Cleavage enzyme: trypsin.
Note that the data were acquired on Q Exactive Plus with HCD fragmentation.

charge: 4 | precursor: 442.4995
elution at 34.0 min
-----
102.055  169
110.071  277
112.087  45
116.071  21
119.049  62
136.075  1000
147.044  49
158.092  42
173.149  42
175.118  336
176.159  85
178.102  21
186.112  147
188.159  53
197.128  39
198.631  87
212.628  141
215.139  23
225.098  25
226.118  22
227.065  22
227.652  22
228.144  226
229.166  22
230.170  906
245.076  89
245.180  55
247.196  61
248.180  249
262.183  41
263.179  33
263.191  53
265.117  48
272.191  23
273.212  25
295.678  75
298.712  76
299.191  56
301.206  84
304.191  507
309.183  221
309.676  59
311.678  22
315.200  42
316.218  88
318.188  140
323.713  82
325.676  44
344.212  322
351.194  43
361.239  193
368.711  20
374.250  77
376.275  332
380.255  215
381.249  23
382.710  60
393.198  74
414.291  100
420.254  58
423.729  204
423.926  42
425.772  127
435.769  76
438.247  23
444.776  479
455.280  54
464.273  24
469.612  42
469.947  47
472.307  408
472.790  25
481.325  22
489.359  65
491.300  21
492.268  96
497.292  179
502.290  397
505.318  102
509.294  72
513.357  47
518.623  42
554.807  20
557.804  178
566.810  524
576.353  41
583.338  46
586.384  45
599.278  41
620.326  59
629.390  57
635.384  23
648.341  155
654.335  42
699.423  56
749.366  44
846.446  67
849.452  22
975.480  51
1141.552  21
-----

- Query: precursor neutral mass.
  With 1.00728 as the proton mass, (m/z − 1.00728) × 4 = 1765.969 Da.

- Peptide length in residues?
  Number of residues: 10.

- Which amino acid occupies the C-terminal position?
  Arginine, i.e. R.

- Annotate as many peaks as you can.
  immonium E at 102.055, immonium R-17 at 112.087, immonium Y at 136.075, y1-17 at 158.092, y1 at 175.118, int(ED-18) at 227.065, b2-18^2 at 227.652, b2-17^2 at 228.144, tag ion at 230.170, int(ED) at 245.076, b3-18^2 at 309.183, b3-17^2 at 309.676, y3-17^2 at 315.200, b3^2 at 318.188, y3^2 at 323.713, y4^2 at 380.255, b4^2 at 382.710, y5-18^2 at 435.769, precursor-17^4 at 438.247, y5^2 at 444.776, b2-17 at 455.280, b2 at 472.307, y6^2 at 502.290, y7-18^2 at 557.804, y7^2 at 566.810, y3-17 at 629.390, y8^2 at 648.341

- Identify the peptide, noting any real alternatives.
  NK[TMT6plex]YEDEINK[TMT6plex]R
Est. probability: 99%
Could also be: -

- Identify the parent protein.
  Keratin, type II cytoskeletal 79 (Krt79, Q8VED5), residues 228 to 237 (not unique: other genes encoding it, 7).

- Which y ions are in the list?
  y1, y3, y4, y5, y6, y7 and y8.

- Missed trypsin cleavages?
  2 skipped, after K2 and K9.

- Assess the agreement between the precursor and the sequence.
  Theory gives m/z 442.5005; the error is then -2.2 ppm.